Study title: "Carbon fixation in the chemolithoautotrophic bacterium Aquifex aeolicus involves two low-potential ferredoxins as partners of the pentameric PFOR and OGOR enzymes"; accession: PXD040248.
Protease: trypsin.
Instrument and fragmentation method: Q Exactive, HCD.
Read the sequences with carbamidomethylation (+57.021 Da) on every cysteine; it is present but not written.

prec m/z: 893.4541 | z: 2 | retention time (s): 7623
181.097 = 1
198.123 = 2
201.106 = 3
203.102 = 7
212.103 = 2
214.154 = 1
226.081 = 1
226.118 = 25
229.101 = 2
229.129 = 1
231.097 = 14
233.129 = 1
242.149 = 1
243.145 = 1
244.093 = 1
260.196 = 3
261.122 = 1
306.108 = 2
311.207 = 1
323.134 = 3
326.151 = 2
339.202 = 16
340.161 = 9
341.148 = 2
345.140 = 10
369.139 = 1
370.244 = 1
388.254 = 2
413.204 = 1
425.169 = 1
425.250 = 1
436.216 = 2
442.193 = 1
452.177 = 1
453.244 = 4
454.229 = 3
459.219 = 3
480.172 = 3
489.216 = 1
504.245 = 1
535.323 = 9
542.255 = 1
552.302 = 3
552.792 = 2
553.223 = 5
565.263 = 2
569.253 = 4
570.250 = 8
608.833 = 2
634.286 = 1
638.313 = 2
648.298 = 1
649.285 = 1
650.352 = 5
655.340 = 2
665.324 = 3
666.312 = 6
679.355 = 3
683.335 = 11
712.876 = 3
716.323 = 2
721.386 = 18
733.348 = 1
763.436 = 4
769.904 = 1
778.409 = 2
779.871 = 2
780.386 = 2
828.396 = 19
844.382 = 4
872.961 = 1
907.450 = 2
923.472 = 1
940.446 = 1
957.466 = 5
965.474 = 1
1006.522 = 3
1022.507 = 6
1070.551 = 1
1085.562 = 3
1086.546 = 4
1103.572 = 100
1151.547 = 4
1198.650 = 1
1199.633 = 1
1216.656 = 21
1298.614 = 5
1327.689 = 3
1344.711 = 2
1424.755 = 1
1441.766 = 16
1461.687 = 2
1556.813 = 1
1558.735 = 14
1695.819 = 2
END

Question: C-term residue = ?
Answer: Lysine (K)

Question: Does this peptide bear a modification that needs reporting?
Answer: No, nothing to report.

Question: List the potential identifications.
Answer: TENPQLPNELDFQLK
Confidence: 0.99
Next best: none close

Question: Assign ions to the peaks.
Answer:
  1103.572 y9
  226.118 internal-PQ
  1216.656 y10
  721.386 y12++
  1441.766 y12
  339.202 internal-PQL
  231.097 b2
  683.335 b6
  345.140 b3
  340.161 internal-NPQ
  535.323 y4
  570.250 b5
  203.102 a2
  666.312 b6-NH3
  650.352 y5
  553.223 b5-NH3
  453.244 internal-NPQL
  763.436 y6
  1086.546 y9-NH3
  569.253 internal-PNELD
  323.134 internal-ENP-H2O
  260.196 y2
  1327.689 y11-NH3
  712.876 y12-NH3++
  454.229 internal-LPNE
  665.324 b6-H2O
  1006.522 y8
  1085.562 y9-H2O
  778.409 y13++
  1344.711 y11
  608.833 y10++
  780.386 b7
  198.123 internal-PQ-CO
  388.254 y3
  655.340 a6
  212.103 internal-NP
  716.323 internal-PNELDF
  341.148 internal-ENP
  542.255 a5
  442.193 b4
  244.093 internal-EN
  1198.650 y10-H2O
  1199.633 y10-NH3
  370.244 y3-H2O
  214.154 internal-QL-CO
  242.149 internal-QL
  504.245 internal-LDFQ
  425.169 b4-NH3
  226.081 internal-EN-H2O
Likely interfering peptide: MPPYFEGGQTPLYMR (2+), giving b2 229.101, b3 326.151, b4 489.216, y5 679.355, y9 1022.507, y10 1151.547, y11 1298.614, y12 1461.687, y13 1558.735